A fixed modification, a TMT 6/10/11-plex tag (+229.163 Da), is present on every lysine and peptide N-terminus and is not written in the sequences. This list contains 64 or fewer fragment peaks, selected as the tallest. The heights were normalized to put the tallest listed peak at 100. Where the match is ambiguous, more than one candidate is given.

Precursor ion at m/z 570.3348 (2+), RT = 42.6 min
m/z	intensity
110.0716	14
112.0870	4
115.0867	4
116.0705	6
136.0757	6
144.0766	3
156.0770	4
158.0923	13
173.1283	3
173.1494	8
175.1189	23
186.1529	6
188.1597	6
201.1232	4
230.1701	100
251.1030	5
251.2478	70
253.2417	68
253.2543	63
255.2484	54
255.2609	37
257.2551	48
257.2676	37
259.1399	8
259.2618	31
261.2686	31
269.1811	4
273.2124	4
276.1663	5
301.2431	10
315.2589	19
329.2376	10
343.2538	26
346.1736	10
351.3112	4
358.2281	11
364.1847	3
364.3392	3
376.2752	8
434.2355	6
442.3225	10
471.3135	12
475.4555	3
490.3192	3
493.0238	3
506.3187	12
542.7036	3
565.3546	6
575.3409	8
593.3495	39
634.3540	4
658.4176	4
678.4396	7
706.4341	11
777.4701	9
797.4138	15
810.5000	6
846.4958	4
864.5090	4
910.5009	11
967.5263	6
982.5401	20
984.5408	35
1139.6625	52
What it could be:
1. LYSIASTR	secure
Mods: only the fixed ones
Molecular formula: C48[13C]4H87N12[15N]O15
Theoretical neutral mass: 1138.6549 Da
Mass error: +0.1 ppm
Share of listed intensity explained: 37%
Bond coverage: 7 of 7
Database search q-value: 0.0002
Protein: Ferredoxin--NADP reductase, root isozyme, chloroplastic (Q41014)
Position in protein: 153-160
Protein's organism: Pisum sativum
Residues whose order the peaks leave open: none
Peak annotations: 112.09 (imm R-NH3), 136.08 (imm Y), 158.09 (y1-NH3), 175.12 (y1), 230.17 (cleaved tag), 259.14 (y2-NH3), 276.17 (y2), 315.26 (a1), 343.25 (b1), 346.17 (y3-NH3), 364.18 (internal-YSI), 434.24 (y4), 506.32 (b2), 565.35 (a3), 575.34 (b3-H2O), 593.35 (b3), 634.35 (y6), 678.44 (a4), 706.43 (b4), 777.47 (b5), 797.41 (y7), 846.50 (b6-H2O), 864.51 (b6), 1139.66 (parent)

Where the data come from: Taxon: Lathyrus oleraceus subsp. oleraceus. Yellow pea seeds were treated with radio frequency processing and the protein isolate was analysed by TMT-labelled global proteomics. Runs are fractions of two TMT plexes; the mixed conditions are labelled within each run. Experimental condition: material: seed protein isolate. Enzyme used for proteolysis: trypsin. Acquired on Q Exactive.